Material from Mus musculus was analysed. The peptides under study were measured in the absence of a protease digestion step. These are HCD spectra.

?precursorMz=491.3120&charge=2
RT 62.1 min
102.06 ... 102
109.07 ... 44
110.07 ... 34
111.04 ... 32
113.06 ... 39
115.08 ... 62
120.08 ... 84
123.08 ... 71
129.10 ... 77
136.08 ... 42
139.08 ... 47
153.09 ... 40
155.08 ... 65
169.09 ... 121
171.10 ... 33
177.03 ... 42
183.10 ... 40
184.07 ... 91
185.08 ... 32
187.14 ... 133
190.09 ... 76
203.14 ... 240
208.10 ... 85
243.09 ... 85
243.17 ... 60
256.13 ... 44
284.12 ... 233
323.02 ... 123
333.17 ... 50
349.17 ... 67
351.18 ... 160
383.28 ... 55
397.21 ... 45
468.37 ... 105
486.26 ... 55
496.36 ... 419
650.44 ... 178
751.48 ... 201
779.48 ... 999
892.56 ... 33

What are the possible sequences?
RLLLPGELA 0.98

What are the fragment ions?
imm E (102.06), PG internal (155.08), y(2) (203.14), PGE internal (284.12), b(3) (383.28), LPGE internal (397.21), a(4) (468.37), y(5) (486.26), b(4) (496.36), b(6) (650.44), a(7) (751.48), b(7) (779.48), b(8) (892.56)